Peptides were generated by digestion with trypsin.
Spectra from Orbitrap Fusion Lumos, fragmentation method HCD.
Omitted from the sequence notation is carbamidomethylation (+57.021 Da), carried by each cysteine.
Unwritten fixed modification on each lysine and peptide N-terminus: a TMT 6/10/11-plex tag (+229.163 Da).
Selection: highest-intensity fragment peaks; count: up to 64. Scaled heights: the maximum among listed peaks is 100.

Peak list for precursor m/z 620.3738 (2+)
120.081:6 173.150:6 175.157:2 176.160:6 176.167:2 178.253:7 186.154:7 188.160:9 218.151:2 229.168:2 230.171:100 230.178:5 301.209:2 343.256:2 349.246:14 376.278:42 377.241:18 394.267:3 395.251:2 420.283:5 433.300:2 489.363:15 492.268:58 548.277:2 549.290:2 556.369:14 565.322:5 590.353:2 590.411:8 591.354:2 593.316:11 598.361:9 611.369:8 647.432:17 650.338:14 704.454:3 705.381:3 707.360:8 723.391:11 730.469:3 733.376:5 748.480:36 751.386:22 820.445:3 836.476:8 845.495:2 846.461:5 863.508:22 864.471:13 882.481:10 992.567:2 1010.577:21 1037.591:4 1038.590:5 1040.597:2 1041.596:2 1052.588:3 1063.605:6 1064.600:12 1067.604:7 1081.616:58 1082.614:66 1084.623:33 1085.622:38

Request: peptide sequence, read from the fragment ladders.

The precursor appears at m/z 620.3738 with charge 2+; its neutral mass is 1238.733 Da.

Start at 19.018 (water plus a proton) and follow the y series from the C-terminus:
y1 376.278: +357.260 = K(+229.16)
y2 489.363: +113.085 = L/I
y3 590.411: +101.048 = T
y4 647.432: +57.021 = G
y5 748.480: +101.048 = T
y6 863.508: +115.028 = D
Whole peptide (MH+) minus the last y ion: 376.23 = F with the terminal +229.16

Reading from the N-terminal end, the b series starts at a proton (1.007):
b1 377.241: +376.234 = F with the terminal +229.16
b2 492.268: +115.027 = D
b3 593.316: +101.048 = T
b4 650.338: +57.022 = G
b5 751.386: +101.048 = T
b6 864.471: +113.085 = L/I
Last b -> MH+ - H2O (whole peptide): 357.26 = K(+229.16)

The matched sequence, FDTGTLK, has a theoretical mass of 1238.728 Da. The ladders do not distinguish L from I.

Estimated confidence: 99%
Assigned peaks: y1 +K 376.278, y2 +L 489.363, y3 +T 590.411, y4 +G 647.432, y5 +T 748.480, y6 +D 863.508, b1 +F 377.241, b2 +D 492.268, b3 +T 593.316, b4 +G 650.338, b5 +T 751.386, b6 +L 864.471, y5-H2O 730.469, y6-H2O 845.495, b5-H2O 733.376, b6-H2O 846.461, a1 349.246, a3 565.322, a5 723.391, a6 836.476, parent-H2O(2+) 611.369, imm(F) 120.081, cleaved tag 230.171